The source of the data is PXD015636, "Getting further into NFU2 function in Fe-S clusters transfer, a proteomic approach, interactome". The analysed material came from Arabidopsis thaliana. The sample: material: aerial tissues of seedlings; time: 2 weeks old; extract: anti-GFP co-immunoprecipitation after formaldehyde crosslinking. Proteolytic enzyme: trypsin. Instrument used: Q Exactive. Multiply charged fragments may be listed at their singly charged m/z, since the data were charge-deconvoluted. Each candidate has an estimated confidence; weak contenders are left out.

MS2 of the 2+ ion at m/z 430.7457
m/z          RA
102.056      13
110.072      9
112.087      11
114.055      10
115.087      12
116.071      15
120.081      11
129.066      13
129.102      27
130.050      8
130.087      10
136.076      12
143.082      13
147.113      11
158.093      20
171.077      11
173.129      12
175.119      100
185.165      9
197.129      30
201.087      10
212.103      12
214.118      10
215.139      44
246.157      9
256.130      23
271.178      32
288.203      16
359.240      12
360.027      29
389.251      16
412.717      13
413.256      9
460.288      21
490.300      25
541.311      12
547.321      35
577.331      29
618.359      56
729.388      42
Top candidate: EIASTLAR, 90% or IEASTIAR, 10%
The evidence is split between these peptides.
PTMs: none | Monoisotopic mass: 859.4763 Da | Mass error: +0.6 ppm | Matched intensity: 39% | Cleavages seen: 6 of 7 | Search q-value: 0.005 | Taxon: Arabidopsis thaliana | Stretches of unproven order: E1-I2
Fragment annotation for the first candidate:
* 102.056 = a1
* 112.087 = immonium R-NH3
* 158.093 = y1-NH3
* 175.119 = y1
* 215.139 = a2
* 246.157 = y2
* 359.240 = y3
* 460.288 = y4
* 547.321 = y5
* 618.359 = y6